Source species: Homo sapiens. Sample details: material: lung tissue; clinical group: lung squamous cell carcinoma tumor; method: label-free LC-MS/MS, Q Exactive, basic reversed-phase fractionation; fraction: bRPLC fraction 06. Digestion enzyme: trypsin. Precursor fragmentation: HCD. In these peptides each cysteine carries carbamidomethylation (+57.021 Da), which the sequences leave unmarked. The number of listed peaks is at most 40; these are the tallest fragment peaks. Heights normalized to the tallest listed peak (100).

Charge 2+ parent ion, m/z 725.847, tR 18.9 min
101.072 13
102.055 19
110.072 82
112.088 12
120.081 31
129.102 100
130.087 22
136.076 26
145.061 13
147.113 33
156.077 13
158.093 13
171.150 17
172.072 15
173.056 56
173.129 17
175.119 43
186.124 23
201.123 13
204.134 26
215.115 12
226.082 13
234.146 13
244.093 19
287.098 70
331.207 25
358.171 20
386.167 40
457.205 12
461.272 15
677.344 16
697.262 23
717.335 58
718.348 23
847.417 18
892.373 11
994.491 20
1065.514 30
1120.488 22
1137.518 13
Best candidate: (+43.01)-ENVAFEQEKEGK (prob. 0.99)
Mods: carbamylation on the N-terminus
Elemental formula: C61H95N17O24
Calculated mass: 1449.6736 Da
Share of listed intensity explained: 58%
Source protein: Serine beta-lactamase-like protein LACTB, mitochondrial (LACTB, P83111)
Organism: Homo sapiens
Residues whose order the peaks leave open: E6-E8, K9-E10
Explained peaks:
101.072 13 immonium Q
102.055 19 immonium E
110.072 82 none
112.088 12 none
120.081 31 immonium F
129.102 100 y1-H2O
130.087 22 y1-NH3
136.076 26 none
145.061 13 a1
147.113 33 y1
156.077 13 none
158.093 13 none
171.150 17 none
172.072 15 none
173.056 56 b1
173.129 17 none
175.119 43 none
186.124 23 y2-H2O
201.123 13 none
204.134 26 y2
215.115 12 none
226.082 13 none
234.146 13 none
244.093 19 none
287.098 70 b2
331.207 25 none
358.171 20 a3
386.167 40 b3
457.205 12 b4
461.272 15 y4
677.344 16 none
697.262 23 none
717.335 58 precursor-NH3 2+
718.348 23 none
847.417 18 y7
892.373 11 none
994.491 20 y8
1065.514 30 y9
1120.488 22 none
1137.518 13 none